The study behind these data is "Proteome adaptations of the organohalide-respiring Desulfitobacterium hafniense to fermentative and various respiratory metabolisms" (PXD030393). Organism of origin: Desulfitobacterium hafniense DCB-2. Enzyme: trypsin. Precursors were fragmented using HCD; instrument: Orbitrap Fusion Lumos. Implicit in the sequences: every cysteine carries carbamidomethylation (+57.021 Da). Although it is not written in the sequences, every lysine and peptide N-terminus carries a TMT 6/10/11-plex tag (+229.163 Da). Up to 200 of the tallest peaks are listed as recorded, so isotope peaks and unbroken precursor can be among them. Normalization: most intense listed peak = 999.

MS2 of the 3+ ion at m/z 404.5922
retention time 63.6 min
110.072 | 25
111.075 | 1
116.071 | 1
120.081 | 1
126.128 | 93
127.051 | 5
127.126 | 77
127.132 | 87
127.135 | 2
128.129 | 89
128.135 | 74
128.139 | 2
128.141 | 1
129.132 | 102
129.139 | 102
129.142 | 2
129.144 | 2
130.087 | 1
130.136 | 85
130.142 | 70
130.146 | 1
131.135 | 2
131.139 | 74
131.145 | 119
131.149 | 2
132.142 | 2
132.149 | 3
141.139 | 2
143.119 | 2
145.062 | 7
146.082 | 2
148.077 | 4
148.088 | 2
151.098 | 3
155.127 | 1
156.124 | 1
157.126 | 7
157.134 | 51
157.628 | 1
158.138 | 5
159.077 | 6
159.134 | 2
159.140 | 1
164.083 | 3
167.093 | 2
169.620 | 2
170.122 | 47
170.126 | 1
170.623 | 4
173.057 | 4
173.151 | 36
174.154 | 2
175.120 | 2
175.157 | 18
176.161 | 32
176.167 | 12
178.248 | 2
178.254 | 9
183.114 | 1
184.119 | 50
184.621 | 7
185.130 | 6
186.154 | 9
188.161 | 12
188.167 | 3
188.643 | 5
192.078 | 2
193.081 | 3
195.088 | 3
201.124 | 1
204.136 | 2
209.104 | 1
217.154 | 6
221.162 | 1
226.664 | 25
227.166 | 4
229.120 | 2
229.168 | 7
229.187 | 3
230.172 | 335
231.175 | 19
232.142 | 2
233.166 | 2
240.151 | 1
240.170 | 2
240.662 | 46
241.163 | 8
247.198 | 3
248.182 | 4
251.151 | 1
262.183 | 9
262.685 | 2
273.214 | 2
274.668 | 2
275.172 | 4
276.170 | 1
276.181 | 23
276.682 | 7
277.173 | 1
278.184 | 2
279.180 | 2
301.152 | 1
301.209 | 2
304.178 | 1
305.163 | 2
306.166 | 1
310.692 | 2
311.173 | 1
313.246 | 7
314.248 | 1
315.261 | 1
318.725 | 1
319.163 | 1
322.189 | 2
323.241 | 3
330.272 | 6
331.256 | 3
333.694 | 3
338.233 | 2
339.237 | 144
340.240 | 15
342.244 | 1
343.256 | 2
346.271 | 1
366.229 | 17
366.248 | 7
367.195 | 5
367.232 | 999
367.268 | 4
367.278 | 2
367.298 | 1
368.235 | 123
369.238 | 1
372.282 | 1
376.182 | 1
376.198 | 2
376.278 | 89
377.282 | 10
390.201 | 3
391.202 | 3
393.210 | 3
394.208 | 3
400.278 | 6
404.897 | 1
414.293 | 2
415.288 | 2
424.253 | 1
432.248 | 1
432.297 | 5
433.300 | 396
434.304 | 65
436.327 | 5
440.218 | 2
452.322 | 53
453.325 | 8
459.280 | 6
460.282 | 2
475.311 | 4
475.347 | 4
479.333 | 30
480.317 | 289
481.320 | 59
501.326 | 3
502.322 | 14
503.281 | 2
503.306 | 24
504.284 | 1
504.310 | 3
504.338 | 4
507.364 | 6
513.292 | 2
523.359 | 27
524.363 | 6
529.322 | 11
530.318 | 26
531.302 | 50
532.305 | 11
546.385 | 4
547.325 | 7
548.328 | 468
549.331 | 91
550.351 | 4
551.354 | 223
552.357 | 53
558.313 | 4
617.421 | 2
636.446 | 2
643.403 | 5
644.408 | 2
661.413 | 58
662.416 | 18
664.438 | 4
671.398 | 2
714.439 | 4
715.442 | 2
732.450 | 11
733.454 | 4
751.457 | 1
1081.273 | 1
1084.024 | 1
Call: HIAIN(+0.98)GK
Est. probability: 99%
Elemental formula: C49[13C]8H96N12[15N]2O14
Precursor error: +8.9 ppm
Explained intensity: 87%
Protein match: Integron cassette protein domain-containing protein (Dhaf_3303, B8G2H1)
Protein positions: 226-232
Organism: Desulfitobacterium hafniense
Stretches of unproven order: none
Annotated peaks:
  376.278 y1
  188.643 y1^2+
  433.300 y2
  217.154 y2^2+
  548.328 y3
  274.668 y3^2+
  661.413 y4
  732.450 y5
  367.232 b1
  184.119 b1^2+
  480.317 b2
  240.662 b2^2+
  551.354 b3
  276.181 b3^2+
  664.438 b4
  415.288 y2-18
  530.318 y3-18
  531.302 y3-17
  643.403 y4-18
  339.237 a1
  452.322 a2
  523.359 a3
  636.446 a4
  145.062 int. N(+0.98)G-28
  157.134 int. IA-28
  173.057 int. N(+0.98)G
  185.130 int. IA
  201.124 int. IN(+0.98)-28
  229.120 int. IN(+0.98)
  110.072 imm. H
  230.172 cleaved tag
  126.128 reporter
  127.126 reporter
  127.132 reporter
  127.135 reporter
  128.129 reporter
  128.135 reporter
  128.139 reporter
  128.141 reporter
  129.132 reporter
  129.139 reporter
  129.142 reporter
  129.144 reporter
  130.136 reporter
  130.142 reporter
  130.146 reporter
  131.135 reporter
  131.139 reporter
  131.145 reporter
  131.149 reporter
  111.075 imm. H 13C
  132.142 reporter 13C
  132.149 reporter 13C
  158.138 int. IA-28 13C
  159.140 int. IA-28 13C2
  184.621 b1^2+ 13C
  231.175 cleaved tag 13C
  241.163 b2^2+ 13C
  276.682 b3^2+ 13C
  340.240 a1 13C
  377.282 y1 13C
  434.304 y2 13C
  453.325 a2 13C
  481.320 b2 13C
  524.363 a3 13C
  532.305 y3-17 13C
  549.331 y3 13C
  552.357 b3 13C
  644.408 y4-18 13C
  662.416 y4 13C
  733.454 y5 13C